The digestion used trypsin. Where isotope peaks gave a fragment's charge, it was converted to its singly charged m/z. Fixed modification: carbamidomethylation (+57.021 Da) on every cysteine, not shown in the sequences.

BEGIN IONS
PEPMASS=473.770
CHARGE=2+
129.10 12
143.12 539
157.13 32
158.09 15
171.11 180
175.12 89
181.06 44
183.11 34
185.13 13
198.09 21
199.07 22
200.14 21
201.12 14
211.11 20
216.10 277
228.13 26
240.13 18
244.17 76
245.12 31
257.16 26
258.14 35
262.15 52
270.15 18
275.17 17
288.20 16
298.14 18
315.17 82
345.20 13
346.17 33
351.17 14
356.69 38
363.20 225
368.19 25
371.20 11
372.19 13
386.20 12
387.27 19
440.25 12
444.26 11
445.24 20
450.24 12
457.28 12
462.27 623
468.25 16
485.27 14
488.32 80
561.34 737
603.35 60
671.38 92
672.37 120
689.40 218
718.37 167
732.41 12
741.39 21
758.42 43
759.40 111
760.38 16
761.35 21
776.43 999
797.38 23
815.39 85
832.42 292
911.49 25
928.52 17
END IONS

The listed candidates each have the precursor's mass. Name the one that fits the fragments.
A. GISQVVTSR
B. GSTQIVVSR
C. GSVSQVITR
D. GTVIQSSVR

A fits best.

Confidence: 0.99
Labelled peaks: 143.12 (a2) | 158.09 (y1-NH3) | 171.11 (b2) | 175.12 (y1) | 183.11 (IS-H2O internal) | 198.09 (SQ-H2O internal) | 200.14 (QV-CO internal) | 201.12 (IS internal) | 216.10 (SQ internal) | 228.13 (QV internal) | 240.13 (b3-H2O) | 245.12 (y2-NH3) | 258.14 (b3) | 262.15 (y2) | 315.17 (SQV internal) | 346.17 (y3-NH3) | 363.20 (y3) | 368.19 (b4-H2O) | 386.20 (b4) | 444.26 (y4-H2O) | 445.24 (y4-NH3) | 457.28 (a5) | 462.27 (y4) | 468.25 (b5-NH3) | 485.27 (b5) | 561.34 (y5) | 671.38 (y6-H2O) | 672.37 (y6-NH3) | 689.40 (y6) | 758.42 (y7-H2O) | 759.40 (y7-NH3) | 776.43 (y7)